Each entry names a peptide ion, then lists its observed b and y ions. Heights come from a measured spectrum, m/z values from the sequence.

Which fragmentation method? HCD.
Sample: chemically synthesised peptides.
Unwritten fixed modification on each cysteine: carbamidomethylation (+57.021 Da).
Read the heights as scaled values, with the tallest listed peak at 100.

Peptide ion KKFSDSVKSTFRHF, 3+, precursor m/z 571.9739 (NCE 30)
```text
ion 129.102: 100 b2(2+);
ion 166.086: 54 y1;
ion 257.197: 8 b2;
ion 303.145: 5 y2;
ion 397.701: 4 y6(2+);
ion 459.246: 4 y3;
ion 461.748: 11 y7(2+);
ion 554.803: 14 b10(2+);
ion 606.325: 9 b5;
ion 612.312: 3 y10(2+);
ion 655.828: 12 y11(2+);
ion 706.388: 3 b12(2+);
ion 707.362: 11 y5;
ion 729.362: 39 y12(2+);
ion 792.425: 11 b7;
ion 793.410: 40 y13(2+);
ion 794.394: 48 y6;
ion 922.489: 12 y7
```

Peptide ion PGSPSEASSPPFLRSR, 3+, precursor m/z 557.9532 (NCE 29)
```text
ion 155.081: 22 b2;
ion 175.119: 2 y1;
ion 242.114: 24 b3;
ion 436.759: 8 y7(2+);
ion 480.275: 3 y8(2+);
ion 523.791: 13 y9(2+);
ion 555.241: 2 b6;
ion 559.309: 25 y10(2+);
ion 623.831: 16 y11(2+);
ion 667.347: 30 y12(2+);
ion 715.873: 100 y13(2+);
ion 759.389: 33 y14(2+);
ion 787.900: 82 y15(2+);
ion 872.510: 2 y7
```

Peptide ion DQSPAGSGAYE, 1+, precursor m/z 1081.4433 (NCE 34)
```text
ion 148.060: 4 y1;
ion 244.093: 62 b2;
ion 311.124: 85 y2;
ion 331.125: 46 b3;
ion 428.178: 22 b4;
ion 499.215: 9 b5;
ion 526.214: 7 y5;
ion 556.236: 21 b6;
ion 583.236: 20 y6;
ion 643.268: 15 b7;
ion 654.273: 7 y7;
ion 700.290: 9 b8;
ion 751.326: 100 y8;
ion 771.327: 14 b9;
ion 838.358: 15 y9;
ion 934.390: 3 b10
```

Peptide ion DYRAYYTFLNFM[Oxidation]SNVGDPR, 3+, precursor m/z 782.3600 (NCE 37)
```text
ion 175.119: 12 y1;
ion 272.172: 100 y2;
ion 435.199: 2 b3;
ion 444.220: 3 y4;
ion 506.236: 1 b4;
ion 657.331: 2 y6;
ion 669.299: 4 b5;
ion 744.363: 6 y7;
ion 832.362: 5 b6;
ion 891.399: 2 y8;
ion 933.410: 9 b7;
ion 1080.479: 12 b8;
ion 1193.563: 4 b9;
ion 1307.605: 5 b10
```

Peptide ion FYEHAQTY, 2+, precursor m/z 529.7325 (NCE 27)
```text
ion 182.081: 100 y1;
ion 283.129: 48 y2;
ion 311.139: 13 b2;
ion 374.667: 8 y6(2+);
ion 388.672: 10 b6(2+);
ion 411.187: 2 y3;
ion 439.196: 11 b7(2+);
ion 577.241: 11 b4;
ion 619.283: 5 y5;
ion 648.278: 22 b5;
ion 748.326: 28 y6;
ion 776.336: 61 b6;
ion 877.384: 46 b7;
ion 911.389: 19 y7
```

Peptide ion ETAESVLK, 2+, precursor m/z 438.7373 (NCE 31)
```text
ion 147.113: 91 y1;
ion 231.098: 6 b2;
ion 260.197: 92 y2;
ion 359.265: 19 y3;
ion 446.297: 100 y4;
ion 575.340: 75 y5;
ion 646.377: 98 y6;
ion 747.425: 15 y7
```

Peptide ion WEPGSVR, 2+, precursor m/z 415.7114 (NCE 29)
```text
ion 175.119: 5 y1;
ion 258.150: 22 y5(2+);
ion 316.129: 7 b2;
ion 361.219: 2 y3;
ion 418.241: 11 y4;
ion 515.294: 100 y5;
ion 644.336: 7 y6
```

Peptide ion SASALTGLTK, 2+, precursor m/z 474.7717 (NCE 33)
```text
ion 147.113: 23 y1;
ion 159.076: 95 b2;
ion 246.108: 14 b3;
ion 248.160: 38 y2;
ion 317.146: 4 b4;
ion 361.245: 12 y3;
ion 418.266: 36 y4;
ion 430.230: 12 b5;
ion 519.314: 71 y5;
ion 632.398: 66 y6;
ion 703.435: 39 y7;
ion 790.467: 100 y8;
ion 861.504: 4 y9
```